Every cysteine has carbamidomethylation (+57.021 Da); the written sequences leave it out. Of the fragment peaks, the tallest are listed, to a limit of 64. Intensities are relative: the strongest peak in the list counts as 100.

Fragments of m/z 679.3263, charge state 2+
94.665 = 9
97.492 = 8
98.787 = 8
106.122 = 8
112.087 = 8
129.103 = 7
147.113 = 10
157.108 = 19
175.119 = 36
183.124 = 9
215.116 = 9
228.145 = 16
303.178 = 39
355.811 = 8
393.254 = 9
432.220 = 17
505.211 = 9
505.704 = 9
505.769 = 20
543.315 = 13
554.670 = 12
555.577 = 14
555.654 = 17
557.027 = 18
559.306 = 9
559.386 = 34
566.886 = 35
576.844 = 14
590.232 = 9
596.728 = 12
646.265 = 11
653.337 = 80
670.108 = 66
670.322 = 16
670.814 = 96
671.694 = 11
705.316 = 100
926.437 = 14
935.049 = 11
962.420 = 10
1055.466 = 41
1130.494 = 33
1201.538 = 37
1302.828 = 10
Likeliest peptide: RAPAAADSGEEAGR
Chance of being right: 0.99
Modified residues: none
Calculated mass: 1356.6382 Da
Bonds covered: 7 of 13
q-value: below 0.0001
Species: Mus musculus
Neutral mass: 1356.638 Da
Stretches of unproven order: P3-A4, A5-D7, S8-E10, A12-G13
Peak identities:
112.087	imm. R-NH3
157.108	y1-H2O
175.119	y1
215.116	y2-NH3
228.145	b2
303.178	y3
432.220	y4
653.337	b7
670.322	p-H2O++
670.814	p-NH3++
705.316	y7
926.437	b10
962.420	y10
1055.466	b11
1201.538	y13

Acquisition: The sample derives from Mus musculus. The sample: strain: Pkd1 flox/flox; Pax8rtTA; TetOCre; material: primary kidney cell culture; extract: anti-Anks3 immunoprecipitate, 75 kDa gel band. Protease: trypsin. Recorded on Q Exactive Plus.